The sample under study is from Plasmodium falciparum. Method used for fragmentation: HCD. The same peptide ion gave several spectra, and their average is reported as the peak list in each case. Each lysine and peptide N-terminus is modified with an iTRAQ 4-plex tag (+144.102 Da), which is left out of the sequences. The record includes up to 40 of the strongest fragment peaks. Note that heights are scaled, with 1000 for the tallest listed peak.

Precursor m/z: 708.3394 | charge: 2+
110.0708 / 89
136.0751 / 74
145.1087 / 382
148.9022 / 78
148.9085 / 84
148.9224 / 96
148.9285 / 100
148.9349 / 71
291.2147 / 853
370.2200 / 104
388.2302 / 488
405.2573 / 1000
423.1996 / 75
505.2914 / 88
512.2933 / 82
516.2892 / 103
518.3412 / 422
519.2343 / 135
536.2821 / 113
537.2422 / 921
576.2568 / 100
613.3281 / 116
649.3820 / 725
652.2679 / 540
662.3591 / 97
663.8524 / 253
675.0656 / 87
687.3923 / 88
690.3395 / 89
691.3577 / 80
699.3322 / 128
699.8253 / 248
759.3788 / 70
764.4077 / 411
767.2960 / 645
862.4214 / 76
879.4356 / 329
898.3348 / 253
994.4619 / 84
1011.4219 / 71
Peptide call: YNDDDMINK
Assignment confidence: firm
Competing matches: none close
PTMs: only the fixed ones | Cleavages seen: 7 of 8 | Order taken from the database: Y1-N2
Ions assigned: 291.2147 (y1); 405.2573 (y2); 518.3412 (y3); 649.3820 (y4); 764.4077 (y5); 879.4356 (y6); 994.4619 (y7); 537.2422 (b3); 652.2679 (b4); 767.2960 (b5); 898.3348 (b6); 1011.4219 (b7); 388.2302 (y2-NH3); 519.2343 (b3-H2O); 699.3322 (precursor-H2O 2+); 699.8253 (precursor-NH3 2+); 136.0751 (Imm-Y); 145.1087 (cleaved tag)